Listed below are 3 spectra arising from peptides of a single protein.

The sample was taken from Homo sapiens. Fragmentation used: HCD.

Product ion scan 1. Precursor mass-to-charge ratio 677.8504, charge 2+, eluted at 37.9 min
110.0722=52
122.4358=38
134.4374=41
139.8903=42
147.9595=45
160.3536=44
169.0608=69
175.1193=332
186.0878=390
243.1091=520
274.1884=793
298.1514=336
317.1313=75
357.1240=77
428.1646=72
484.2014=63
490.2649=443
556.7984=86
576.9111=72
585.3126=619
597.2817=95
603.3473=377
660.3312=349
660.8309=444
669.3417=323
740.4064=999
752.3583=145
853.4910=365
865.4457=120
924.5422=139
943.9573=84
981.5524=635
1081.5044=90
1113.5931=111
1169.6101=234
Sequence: GQGMGAIHLSEVR (very strong, 99%)
What each peak is: {"175.1193": "y1", "274.1884": "y2", "490.2649": "y4", "603.3473": "y5", "740.4064": "y6", "853.4910": "y7", "981.5524": "y9", "556.7984": "y10++", "1169.6101": "y11", "585.3126": "y11++", "186.0878": "b2", "243.1091": "b3", "752.3583": "b8", "865.4457": "b9", "1081.5044": "b11", "169.0608": "b2-NH3", "357.1240": "b4-NH3", "484.2014": "b6-H2O", "597.2817": "b7-H2O", "669.3417": "precursor-NH3++", "317.1313": "int QGM", "110.0722": "immonium H"}

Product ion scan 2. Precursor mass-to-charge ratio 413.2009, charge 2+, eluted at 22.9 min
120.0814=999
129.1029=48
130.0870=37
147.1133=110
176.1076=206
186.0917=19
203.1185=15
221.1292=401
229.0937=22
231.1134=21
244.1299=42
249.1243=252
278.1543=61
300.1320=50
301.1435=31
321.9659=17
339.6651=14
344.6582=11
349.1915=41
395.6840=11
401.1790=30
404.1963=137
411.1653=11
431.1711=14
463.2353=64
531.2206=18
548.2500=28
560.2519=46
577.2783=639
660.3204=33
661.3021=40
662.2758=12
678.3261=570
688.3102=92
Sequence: FTNNAMK (very strong, 99%)
What each peak is: {"147.1133": "y1", "278.1543": "y2", "349.1915": "y3", "463.2353": "y4", "577.2783": "y5", "678.3261": "y6", "339.6651": "y6++", "249.1243": "b2", "548.2500": "b5", "129.1029": "y1-H2O", "130.0870": "y1-NH3", "560.2519": "y5-NH3", "660.3204": "y6-H2O", "661.3021": "y6-NH3", "231.1134": "b2-H2O", "531.2206": "b5-NH3", "221.1292": "a2", "404.1963": "precursor-H2O++", "229.0937": "int NN", "300.1320": "int NNA", "401.1790": "int TNNA", "431.1711": "int NNAM", "120.0814": "immonium F"}

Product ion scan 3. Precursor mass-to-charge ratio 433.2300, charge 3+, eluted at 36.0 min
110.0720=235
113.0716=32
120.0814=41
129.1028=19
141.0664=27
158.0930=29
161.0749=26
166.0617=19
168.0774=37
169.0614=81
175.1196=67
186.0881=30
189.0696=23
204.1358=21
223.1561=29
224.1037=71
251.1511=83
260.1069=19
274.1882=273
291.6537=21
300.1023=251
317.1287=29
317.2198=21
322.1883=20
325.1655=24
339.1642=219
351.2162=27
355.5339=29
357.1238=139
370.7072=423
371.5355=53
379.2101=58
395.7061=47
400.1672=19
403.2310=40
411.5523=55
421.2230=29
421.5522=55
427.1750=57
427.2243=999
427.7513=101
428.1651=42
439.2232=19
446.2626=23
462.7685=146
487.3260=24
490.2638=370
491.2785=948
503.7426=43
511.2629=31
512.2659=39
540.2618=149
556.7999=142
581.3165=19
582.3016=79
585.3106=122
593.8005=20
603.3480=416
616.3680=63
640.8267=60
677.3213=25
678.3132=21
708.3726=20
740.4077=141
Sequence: QGMGAIHLSEVR (very strong, 99%)
What each peak is: {"175.1196": "y1", "274.1882": "y2", "403.2310": "y3", "490.2638": "y4", "603.3480": "y5", "740.4077": "y6", "370.7072": "y6++", "462.7685": "y8++", "491.2785": "y9++", "556.7999": "y10++", "371.5355": "y10+++", "585.3106": "y11++", "186.0881": "b2", "317.1287": "b3", "168.0774": "b2-H2O", "169.0614": "b2-NH3", "300.1023": "b3-NH3", "357.1238": "b4-NH3", "427.1750": "b5-H2O", "428.1651": "b5-NH3", "540.2618": "b6-H2O", "677.3213": "b7-H2O", "339.1642": "b7-H2O++", "395.7061": "b8-H2O++", "439.2232": "b9-H2O++", "503.7426": "b10-H2O++", "158.0930": "a2", "427.2243": "precursor-H2O+++", "161.0749": "int GM-CO", "189.0696": "int GM", "223.1561": "int IH-CO", "251.1511": "int IH", "260.1069": "int MGA", "322.1883": "int AIH", "379.2101": "int GAIH", "110.0720": "immonium H"}

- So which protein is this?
  Lysyl oxidase homolog 3 (LOXL3, P58215).

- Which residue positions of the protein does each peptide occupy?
  GQGMGAIHLSEVR (363-375), QGMGAIHLSEVR (364-375), FTNNAMK (706-712).

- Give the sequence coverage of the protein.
  Covered: 20 of 753 residues = 3%.